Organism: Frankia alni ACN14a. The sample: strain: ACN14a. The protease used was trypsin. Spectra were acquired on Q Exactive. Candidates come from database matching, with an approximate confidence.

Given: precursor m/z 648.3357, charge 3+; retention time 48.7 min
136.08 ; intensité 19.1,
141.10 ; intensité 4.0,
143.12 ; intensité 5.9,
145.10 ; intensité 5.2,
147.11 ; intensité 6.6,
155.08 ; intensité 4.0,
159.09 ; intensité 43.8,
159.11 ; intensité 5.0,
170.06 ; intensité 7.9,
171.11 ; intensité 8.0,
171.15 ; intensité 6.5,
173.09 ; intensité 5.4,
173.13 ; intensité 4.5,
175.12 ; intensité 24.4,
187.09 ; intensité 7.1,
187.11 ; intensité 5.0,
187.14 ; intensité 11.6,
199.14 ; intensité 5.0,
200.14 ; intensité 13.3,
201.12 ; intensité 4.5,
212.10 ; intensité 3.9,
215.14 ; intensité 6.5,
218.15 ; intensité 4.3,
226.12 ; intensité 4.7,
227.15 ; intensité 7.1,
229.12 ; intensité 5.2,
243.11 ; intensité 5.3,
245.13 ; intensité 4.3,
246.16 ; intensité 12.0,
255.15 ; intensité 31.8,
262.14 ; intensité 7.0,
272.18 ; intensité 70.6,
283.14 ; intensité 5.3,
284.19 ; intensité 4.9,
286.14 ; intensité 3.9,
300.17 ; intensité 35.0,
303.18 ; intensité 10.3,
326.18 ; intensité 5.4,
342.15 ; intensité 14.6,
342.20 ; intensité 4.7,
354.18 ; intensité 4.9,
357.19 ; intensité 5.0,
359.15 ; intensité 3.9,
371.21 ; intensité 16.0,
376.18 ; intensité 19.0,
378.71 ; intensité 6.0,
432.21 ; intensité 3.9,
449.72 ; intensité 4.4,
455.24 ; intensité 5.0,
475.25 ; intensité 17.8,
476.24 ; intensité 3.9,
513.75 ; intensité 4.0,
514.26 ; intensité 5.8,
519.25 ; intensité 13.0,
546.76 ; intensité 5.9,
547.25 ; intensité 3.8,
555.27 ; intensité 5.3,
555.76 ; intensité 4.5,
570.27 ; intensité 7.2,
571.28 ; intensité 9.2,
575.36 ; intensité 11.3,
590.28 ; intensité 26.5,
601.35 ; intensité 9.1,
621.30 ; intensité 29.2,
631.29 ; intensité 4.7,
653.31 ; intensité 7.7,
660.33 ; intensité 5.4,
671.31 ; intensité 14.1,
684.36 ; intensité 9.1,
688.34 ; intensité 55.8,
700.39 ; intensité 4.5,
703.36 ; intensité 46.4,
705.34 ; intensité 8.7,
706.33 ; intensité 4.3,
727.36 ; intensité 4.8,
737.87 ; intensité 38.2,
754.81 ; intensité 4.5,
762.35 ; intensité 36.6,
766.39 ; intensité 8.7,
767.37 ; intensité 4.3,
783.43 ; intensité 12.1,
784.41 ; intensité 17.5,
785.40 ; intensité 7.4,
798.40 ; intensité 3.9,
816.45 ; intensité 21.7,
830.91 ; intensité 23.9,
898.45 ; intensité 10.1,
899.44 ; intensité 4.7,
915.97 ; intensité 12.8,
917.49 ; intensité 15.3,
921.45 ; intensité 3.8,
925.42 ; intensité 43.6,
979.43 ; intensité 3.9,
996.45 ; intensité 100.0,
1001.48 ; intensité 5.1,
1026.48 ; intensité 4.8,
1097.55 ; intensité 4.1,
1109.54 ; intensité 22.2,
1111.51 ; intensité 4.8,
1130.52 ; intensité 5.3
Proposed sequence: FGHIDTLNQTILDVNDK
Estimated confidence: confident
PTMs: none; Calculated monoisotopic mass: 1941.9796 Da; Precursor mass error: +2.9 ppm; Matched intensity: 23%; Backbone bonds with an ion: 14 of 16; From protein: Halogenase (FRAAL0926, Q0RS73); Location: 367-383; Organism: Frankia alni; Precursor neutral mass: 1941.985 Da; Order taken from the database: F1-H3
Ion assignments: 147.11 y1 | 187.09 b2-H2O | 262.14 y2 | 342.15 b3 | 342.20 internal-ILD | 376.18 y3 | 455.24 b4 | 475.25 y4 | 555.27 b10-H2O(2+) | 555.76 b10-NH3(2+) | 570.27 b5 | 590.28 y5 | 653.31 b6-H2O | 671.31 b6 | 703.36 y6 | 766.39 b7-H2O | 784.41 b7 | 816.45 y7 | 898.45 b8 | 917.49 y8 | 1109.54 b10-H2O